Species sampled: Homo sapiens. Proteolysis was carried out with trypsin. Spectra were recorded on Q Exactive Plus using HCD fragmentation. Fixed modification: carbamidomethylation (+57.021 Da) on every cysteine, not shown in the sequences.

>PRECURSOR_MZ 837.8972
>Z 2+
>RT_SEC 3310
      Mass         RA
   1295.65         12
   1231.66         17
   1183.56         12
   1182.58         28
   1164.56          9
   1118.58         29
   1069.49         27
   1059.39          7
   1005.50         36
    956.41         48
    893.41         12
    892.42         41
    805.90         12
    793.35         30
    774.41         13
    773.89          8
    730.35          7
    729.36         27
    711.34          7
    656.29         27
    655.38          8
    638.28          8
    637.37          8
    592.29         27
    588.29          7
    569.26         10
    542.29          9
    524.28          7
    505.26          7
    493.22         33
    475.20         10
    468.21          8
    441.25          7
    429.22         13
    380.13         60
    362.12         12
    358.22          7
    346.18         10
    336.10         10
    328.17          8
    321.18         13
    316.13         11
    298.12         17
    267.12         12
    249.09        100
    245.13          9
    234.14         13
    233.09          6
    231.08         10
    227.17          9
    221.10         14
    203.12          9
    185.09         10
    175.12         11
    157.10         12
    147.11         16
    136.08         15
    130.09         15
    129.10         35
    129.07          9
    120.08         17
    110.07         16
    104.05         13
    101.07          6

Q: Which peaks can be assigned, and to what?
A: 147.11 [y1 +K], 234.14 [y2 +S], 321.18 [y3 +S], 468.21 [y4 +M[Oxidation]], 569.26 [y5 +T], 656.29 [y6 +S], 793.35 [y7 +H], 956.41 [y8 +Y], 1069.49 [y9 +L], 1182.58 [y10 +L], 1295.65 [y11 +L], 249.09 [b2 +M[Oxidation]T], 380.13 [b3 +M], 493.22 [b4 +L], 129.10 [y1-H2O], 130.09 [y1-NH3], 505.26 [y5-CH4SO], 592.29 [y6-CH4SO], 638.28 [y6-H2O], 729.36 [y7-CH4SO], 892.42 [y8-CH4SO], 1005.50 [y9-CH4SO], 1118.58 [y10-CH4SO], 1164.56 [y10-H2O], 185.09 [b2-CH4SO], 231.08 [b2-H2O], 316.13 [b3-CH4SO], 362.12 [b3-H2O], 429.22 [b4-CH4SO], 475.20 [b4-H2O], 588.29 [b5-H2O], 221.10 [a2], 805.90 [p-CH4SO(2+)], 227.17 [internal LL], 233.09 [internal TM], 245.13 [internal ML], 328.17 [internal TML-H2O], 346.18 [internal TML], 358.22 [internal MLL], 104.05 [immonium M], 110.07 [immonium H], 136.08 [immonium Y]

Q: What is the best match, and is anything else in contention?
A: M[Oxidation]TMLLLYHSTM[Oxidation]SSK
Probability: 0.95

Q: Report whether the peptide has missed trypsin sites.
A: No site was missed.

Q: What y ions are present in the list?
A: y1, y2, y3, y4, y5, y6, y7, y8, y9, y10 and y11.

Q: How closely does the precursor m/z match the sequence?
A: theoretical_mz=837.8986; error=-1.7 ppm.